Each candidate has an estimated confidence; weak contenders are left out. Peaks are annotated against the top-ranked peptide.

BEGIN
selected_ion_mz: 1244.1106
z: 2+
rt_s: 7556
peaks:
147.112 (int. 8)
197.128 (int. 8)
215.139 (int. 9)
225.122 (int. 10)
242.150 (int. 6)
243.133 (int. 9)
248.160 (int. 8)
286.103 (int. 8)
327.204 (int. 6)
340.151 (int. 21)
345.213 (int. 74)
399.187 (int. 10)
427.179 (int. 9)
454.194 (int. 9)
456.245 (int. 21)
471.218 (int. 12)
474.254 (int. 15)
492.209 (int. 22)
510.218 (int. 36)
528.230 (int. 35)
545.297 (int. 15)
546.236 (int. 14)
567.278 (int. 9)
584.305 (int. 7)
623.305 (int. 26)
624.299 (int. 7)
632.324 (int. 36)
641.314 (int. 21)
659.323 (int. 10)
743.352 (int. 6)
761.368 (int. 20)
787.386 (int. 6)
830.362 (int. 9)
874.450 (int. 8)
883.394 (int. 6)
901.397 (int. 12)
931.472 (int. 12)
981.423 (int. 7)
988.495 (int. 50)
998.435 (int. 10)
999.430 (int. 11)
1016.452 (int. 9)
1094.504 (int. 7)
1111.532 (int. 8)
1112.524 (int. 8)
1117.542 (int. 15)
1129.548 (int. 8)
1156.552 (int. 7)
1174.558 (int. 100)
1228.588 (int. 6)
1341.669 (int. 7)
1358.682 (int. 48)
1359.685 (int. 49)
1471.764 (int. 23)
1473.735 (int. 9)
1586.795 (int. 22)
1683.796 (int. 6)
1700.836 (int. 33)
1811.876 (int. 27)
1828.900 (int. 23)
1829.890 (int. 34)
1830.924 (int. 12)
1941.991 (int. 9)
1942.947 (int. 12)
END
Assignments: 1174.558 y12 | 345.213 y3 | 988.495 y10 | 1359.685 y14 M+1 | 1358.682 y14 | 632.324 y6 | 528.230 b5-H2O | 1829.890 y18 M+1 | 1700.836 y17 | 1811.876 y18-NH3 | 623.305 y13++ | 1471.764 y15 | 1828.900 y18 | 1586.795 y16 | 456.245 y4-H2O | 340.151 b3-H2O | 641.314 b6-H2O | 761.368 y7 | 474.254 y4 | 1117.542 y11 | 545.297 y5 | 546.236 b5 | 471.218 int IQND | 931.472 y9 | 1942.947 b19 | 999.430 b9-NH3 | 399.187 int AEPT | 998.435 b9-H2O | 225.122 b2-H2O | 659.323 b6 | 427.179 b4-H2O | 243.133 b2 | 215.139 a2 | 1941.991 y19 | 1016.452 b9 | 1129.548 b10 | 248.160 y2 | 1112.524 b10-NH3 | 1111.532 b10-H2O | 874.450 y8 | 147.112 y1 | 1156.552 y12-H2O | 1341.669 y14-NH3 | 743.352 y7-H2O | 327.204 y3-H2O | 1228.588 y13-NH3 | 1683.796 y17-NH3 | 787.386 b7 | 242.150 int IQ
Best match: ELDSTIQNDLLAGEGGLESAEPTK (near certain)
Share of listed intensity explained: 85%
Cleavages seen: 20 of 23
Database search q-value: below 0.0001
Taxon: Bdellovibrio bacteriovorus
Measured neutral mass: 2486.207 Da
Residues the ladder does not order: E1-L2, D3-T5

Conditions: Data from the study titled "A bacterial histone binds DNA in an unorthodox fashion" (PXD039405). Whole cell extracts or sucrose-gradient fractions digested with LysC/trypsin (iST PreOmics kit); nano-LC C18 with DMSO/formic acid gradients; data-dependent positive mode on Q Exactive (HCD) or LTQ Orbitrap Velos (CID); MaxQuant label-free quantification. The protease here was trypsin. Precursors were fragmented using HCD.